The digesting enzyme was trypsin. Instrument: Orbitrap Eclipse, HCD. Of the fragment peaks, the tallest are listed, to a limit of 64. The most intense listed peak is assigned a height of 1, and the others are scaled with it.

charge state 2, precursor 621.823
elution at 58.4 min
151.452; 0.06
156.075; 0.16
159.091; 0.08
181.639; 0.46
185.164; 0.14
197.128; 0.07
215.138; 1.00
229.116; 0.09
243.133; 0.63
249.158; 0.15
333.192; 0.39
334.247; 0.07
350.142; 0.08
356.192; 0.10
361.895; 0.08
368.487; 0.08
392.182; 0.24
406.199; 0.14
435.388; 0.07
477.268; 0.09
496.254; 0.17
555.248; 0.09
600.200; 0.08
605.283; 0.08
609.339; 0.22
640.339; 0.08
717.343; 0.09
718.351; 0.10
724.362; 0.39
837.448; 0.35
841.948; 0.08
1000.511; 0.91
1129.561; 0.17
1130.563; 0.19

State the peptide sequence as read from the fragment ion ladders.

The precursor ion (m/z 621.823, charge 2+) has a neutral mass of 1241.631 Da.

Take water plus a proton (19.018) as the start and read the y series from the C-terminus:
y2 333.192: +314.174 = a gap that could be K + W
y3 496.254: +163.062 = Y
y4 609.339: +113.085 = L/I
y5 724.362: +115.023 = D
y6 837.448: +113.086 = L/I
y7 1000.511: +163.063 = Y
y8 1129.561: +129.050 = E
Last y -> MH+ (whole peptide): 113.08 = L/I

b ladder, starting at 1.007 for a proton, read from the N-terminus:
b2 243.133: +242.126 = a gap that could be E + L/I, or K + N
b3 406.199: +163.066 = Y

Reading, N- to C-terminus: LEYLDLY[314.174] (unresolved stretches are given as masses). Mass does not tell L from I, so L stands for either.

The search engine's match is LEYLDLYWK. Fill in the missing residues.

314.174 = WK (calculated 314.174)
Total: 1241.633 Da calculated, 1241.631 Da from the precursor.

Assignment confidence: firm
Peaks accounted for: 215.138 is a(2), 1000.511 is y(7), 243.133 is b(2), 333.192 is y(2), 724.362 is y(5), 837.448 is y(6), 392.182 is internal YLD, 609.339 is y(4), 1130.563 is y(8) 13C, 496.254 is y(3), 1129.561 is y(8), 406.199 is b(3), 229.116 is internal LD, 159.091 is imm. W